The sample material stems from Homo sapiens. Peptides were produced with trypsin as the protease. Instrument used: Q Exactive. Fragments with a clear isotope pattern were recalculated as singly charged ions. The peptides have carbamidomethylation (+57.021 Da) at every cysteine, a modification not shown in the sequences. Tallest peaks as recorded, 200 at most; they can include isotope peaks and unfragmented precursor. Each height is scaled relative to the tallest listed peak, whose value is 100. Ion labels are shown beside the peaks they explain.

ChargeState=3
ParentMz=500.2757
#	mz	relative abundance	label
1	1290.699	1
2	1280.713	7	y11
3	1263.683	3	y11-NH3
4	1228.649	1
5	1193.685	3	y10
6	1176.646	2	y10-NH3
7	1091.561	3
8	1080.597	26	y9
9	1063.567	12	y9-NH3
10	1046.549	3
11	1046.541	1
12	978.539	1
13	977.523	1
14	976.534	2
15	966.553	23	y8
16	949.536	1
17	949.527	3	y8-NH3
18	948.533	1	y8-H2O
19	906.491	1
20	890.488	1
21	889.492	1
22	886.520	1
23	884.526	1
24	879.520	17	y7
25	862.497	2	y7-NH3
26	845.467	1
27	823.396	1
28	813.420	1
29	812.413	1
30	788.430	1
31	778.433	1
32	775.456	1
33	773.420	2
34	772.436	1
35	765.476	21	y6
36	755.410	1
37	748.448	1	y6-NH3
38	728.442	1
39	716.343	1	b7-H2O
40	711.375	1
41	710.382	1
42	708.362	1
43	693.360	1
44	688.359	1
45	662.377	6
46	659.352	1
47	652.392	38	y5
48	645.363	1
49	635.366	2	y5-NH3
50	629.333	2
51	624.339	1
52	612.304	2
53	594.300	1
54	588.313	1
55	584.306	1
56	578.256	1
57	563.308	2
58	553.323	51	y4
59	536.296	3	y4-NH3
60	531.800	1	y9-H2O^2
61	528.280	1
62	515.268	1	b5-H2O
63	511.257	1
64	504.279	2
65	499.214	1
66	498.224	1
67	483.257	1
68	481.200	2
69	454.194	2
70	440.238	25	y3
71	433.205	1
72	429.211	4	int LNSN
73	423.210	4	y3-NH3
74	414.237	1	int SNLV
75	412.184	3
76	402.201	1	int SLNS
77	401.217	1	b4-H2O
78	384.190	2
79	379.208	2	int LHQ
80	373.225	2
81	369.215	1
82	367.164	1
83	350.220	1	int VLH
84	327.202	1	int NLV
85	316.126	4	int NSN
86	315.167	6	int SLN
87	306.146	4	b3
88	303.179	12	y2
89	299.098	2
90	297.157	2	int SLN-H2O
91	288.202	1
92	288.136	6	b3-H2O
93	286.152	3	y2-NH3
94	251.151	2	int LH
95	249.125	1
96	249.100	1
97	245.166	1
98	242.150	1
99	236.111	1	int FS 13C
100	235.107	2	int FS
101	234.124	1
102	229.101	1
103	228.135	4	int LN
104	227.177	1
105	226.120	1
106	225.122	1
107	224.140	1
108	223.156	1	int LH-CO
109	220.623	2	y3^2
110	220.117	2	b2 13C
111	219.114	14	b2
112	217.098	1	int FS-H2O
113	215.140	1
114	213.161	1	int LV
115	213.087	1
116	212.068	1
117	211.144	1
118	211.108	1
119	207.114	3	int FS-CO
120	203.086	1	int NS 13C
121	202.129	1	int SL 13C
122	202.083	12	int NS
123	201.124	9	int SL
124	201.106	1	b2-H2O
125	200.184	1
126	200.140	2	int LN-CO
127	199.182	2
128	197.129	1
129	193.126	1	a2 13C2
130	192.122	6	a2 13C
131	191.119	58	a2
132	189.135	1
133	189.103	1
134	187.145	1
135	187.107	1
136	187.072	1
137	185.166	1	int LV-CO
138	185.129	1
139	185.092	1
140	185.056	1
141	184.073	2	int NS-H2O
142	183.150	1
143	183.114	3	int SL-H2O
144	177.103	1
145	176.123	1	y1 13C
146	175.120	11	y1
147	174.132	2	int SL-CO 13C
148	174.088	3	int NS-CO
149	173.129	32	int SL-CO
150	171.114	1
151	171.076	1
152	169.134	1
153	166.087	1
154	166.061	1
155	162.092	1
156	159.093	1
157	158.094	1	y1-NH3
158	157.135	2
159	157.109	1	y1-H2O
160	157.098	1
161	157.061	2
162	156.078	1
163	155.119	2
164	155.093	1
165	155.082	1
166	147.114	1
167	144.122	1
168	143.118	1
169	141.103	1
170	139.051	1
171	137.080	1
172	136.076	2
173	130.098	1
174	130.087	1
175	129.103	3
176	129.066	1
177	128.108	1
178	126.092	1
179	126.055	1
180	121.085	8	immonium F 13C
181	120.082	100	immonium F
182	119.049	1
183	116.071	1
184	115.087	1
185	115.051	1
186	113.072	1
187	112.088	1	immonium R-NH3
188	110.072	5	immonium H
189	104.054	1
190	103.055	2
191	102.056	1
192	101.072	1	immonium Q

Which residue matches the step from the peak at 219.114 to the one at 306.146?
Gap of 87.032 observed, consistent with residue mass 87.032 for serine (S).

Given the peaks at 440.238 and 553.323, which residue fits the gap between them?
That is a gap of 113.085, so it matches leucine or isoleucine (L/I) (residue mass 113.084).

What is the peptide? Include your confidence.
1) AFSLNSNLVLHQR (99%)

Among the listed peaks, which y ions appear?
y1, y2, y3, y4, y5, y6, y7, y8, y9, y10 and y11.

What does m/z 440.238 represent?
The peak at m/z 440.238 comes from y3, that is, the last 3 residues (HQR), charge 1+.

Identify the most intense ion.
That's immonium F at m/z 120.082, in other words the immonium ion of phenylalanine.